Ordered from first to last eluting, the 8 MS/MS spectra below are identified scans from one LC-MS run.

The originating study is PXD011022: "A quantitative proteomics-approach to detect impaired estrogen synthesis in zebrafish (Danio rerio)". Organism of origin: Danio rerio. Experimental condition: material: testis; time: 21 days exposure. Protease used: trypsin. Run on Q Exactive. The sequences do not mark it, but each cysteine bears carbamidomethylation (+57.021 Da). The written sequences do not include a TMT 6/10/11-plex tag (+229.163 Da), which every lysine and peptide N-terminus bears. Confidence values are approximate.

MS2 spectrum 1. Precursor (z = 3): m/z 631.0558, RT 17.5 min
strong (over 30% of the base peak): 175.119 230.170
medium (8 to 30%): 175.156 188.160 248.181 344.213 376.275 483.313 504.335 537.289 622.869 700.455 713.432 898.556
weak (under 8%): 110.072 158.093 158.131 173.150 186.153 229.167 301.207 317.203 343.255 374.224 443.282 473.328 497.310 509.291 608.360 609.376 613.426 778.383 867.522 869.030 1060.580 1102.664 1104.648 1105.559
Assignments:
y1+ +K 376.275
y2+ +Q 504.335
y4+ +PV 700.455
y6+ +PT 898.556
b1+ +S 317.203
b2+ +G 374.224
b3+ +Y 537.289
b5++ +VK 497.310
a3+ 509.291
cleaved tag 230.170
Peptide: SGYVKPTPVQK - confident
Modified residues: only the fixed ones
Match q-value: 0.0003
Organism: Danio rerio

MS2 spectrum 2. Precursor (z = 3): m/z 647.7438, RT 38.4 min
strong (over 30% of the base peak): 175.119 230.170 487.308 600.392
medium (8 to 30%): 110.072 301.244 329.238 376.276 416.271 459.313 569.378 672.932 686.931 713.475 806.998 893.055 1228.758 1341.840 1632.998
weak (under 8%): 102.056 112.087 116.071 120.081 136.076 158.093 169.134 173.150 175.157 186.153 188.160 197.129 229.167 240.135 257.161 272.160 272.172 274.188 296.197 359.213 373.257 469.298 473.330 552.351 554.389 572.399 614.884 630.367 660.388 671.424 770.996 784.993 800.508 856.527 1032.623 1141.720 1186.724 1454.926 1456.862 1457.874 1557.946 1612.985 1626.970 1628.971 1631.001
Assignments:
y1+ +R 175.119
y2+ +V 274.188
y3+ +V 373.257
y5+ +PV 569.378
y8+ +SQK 1141.720
y9+ +S 1228.758
y9++ 614.884
y10+ +L 1341.840
y10++ 671.424
y11+ +I 1454.926
y13+ +SA 1612.985
y13++ 806.998
b1+ +V 329.238
b2+ +S 416.271
b3+ +A 487.308
b4+ +I 600.392
b5+ +L 713.475
b6+ +S 800.508
b9++ +SQK 686.931
b11++ +PV 784.993
y1-NH3+ 158.093
y2-NH3+ 257.161
y5-NH3+ 552.351
b3-H2O+ 469.298
a1+ 301.244
a3+ 459.313
a4+ 572.399
int(PV-CO) 169.134
int(PV) 197.129
int(SAI) 272.160
int(PVV) 296.197
int(KPV) 554.389
int(SSQK) 660.388
imm. R-NH3 112.087
cleaved tag 230.170
Peptide: VSAILSSQKPVVVR - confident
Modified residues: only the fixed ones
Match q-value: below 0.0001
Organism: Danio rerio

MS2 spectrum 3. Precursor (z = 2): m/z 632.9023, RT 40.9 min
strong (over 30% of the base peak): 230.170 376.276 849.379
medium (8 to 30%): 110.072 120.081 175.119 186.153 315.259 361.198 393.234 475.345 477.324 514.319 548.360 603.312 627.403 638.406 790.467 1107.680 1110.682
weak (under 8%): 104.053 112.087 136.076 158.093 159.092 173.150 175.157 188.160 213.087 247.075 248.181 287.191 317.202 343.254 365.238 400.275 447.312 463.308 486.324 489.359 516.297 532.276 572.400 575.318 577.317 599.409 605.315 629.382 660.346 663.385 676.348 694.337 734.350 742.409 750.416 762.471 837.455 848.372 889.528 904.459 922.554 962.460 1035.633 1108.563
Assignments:
y1+ +K 376.276
y2+ +V 475.345
y3+ +Y 638.406
y6+ +GNL 922.554
b1+ +L 343.254
b2+ +G 400.275
b3+ +N 514.319
b4+ +L 627.403
b5+ +Y 790.467
b6+ +V 889.528
a1+ 315.259
a3+ 486.324
a4+ 599.409
a5+ 762.471
imm. Y 136.076
cleaved tag 230.170
Peptide: LGNLYVK - confident
Modified residues: only the fixed ones
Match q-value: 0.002
Organism: Danio rerio
Another precursor seems to contribute: GMGGAMDLVSSDATK (3+), giving y2+ 477.324, b4+ 532.276, y3+ 548.360, b5+ 603.312, y4+ 663.385, b6+ 734.350, y5+ 750.416, y6+ 837.455, b7+ 849.379, b8+ 962.460

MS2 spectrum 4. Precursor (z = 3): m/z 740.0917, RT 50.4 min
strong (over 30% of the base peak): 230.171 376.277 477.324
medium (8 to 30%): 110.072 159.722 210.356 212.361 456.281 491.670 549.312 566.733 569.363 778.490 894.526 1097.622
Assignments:
y1+ +K 376.277
y2+ +T 477.324
y5+ +TSI 778.490
b6++ 456.281
b8+ +AD 1097.622
b8++ 549.312
b3-NH3+ 569.363
b6-NH3+ 894.526
cleaved tag 230.171
Peptide: SIRPLDADTIETSITK - fairly confident
Modified residues: only the fixed ones
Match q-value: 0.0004
Organism: Danio rerio

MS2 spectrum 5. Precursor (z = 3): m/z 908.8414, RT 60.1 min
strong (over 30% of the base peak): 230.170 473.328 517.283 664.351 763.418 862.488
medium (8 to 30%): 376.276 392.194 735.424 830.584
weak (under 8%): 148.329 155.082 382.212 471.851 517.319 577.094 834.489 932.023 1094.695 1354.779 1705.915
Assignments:
y1+ +K 376.276
y2+ +P 473.328
y3+ +K 830.584
y5+ +TY 1094.695
y7+ +EM 1354.779
y13++ 932.023
b3+ +ATD 517.283
b4+ +F 664.351
b5+ +V 763.418
b6+ +V 862.488
a5+ 735.424
a6+ 834.489
int(PG) 155.082
cleaved tag 230.170
Peptide: ATDFVVPGPGTVEMTYKPK - confident
Modified residues: only the fixed ones
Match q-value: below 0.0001
Organism: Danio rerio

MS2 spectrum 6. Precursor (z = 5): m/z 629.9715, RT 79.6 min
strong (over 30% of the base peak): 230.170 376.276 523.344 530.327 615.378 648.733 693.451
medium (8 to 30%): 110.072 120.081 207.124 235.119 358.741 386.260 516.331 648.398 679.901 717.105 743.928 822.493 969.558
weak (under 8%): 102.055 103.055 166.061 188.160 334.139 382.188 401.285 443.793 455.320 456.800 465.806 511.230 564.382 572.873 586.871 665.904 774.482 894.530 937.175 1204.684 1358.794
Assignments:
y1+ +K 376.276
y2+ +F 523.344
y4+ +GI 693.451
y5+ +E 822.493
y6+ +F 969.558
y11++ 894.530
b2++ +KE 358.741
b4++ +LT 465.806
b5++ +E 530.327
b6++ +L 586.871
b7++ +G 615.378
b8+ +E 1358.794
b8++ 679.901
b9++ +Q 743.928
b11+++ +VK 648.398
b4-H2O++ 456.800
int(PH-CO) 207.124
int(PH) 235.119
int(FEG) 334.139
int(PHF) 382.188
int(KP) 455.320
int(PHFE) 511.230
imm. E 102.055
imm. H 110.072
imm. F 120.081
cleaved tag 230.170
b11+++ M+1 648.733
Peptide: KELTELGEQVKPHFEGIFK - confident
Modified residues: only the fixed ones
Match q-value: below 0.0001
Organism: Danio rerio

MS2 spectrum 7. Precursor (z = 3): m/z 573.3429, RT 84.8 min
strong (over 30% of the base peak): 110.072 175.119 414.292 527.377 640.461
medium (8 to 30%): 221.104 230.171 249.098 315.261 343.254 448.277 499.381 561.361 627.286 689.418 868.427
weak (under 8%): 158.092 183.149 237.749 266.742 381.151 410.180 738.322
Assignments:
y1+ +R 175.119
y5+ 627.286
y7+ +LQ 868.427
b1+ +I 343.254
b2+ +A 414.292
b3+ +L 527.377
b4+ +L 640.461
y1-NH3+ 158.092
y3-NH3+ 410.180
y6-NH3+ 738.322
a1+ 315.261
a3+ 499.381
imm. H 110.072
cleaved tag 230.171
Peptide: IALLPLLQAEHDR - confident
Modified residues: only the fixed ones
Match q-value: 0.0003
Organism: Danio rerio

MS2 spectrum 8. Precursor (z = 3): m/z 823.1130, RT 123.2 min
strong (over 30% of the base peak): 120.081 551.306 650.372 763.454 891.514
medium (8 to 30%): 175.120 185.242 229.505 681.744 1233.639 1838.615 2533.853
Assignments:
y1+ +R 175.120
y11+ 1233.639
b3+ +YAS 551.306
b4+ +V 650.372
b5+ +I 763.454
b6+ +Q 891.514
imm. F 120.081
Peptide: YASVIQFPVEEVTSALESIR - fairly confident
Modified residues: only the fixed ones
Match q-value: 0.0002
Organism: Danio rerio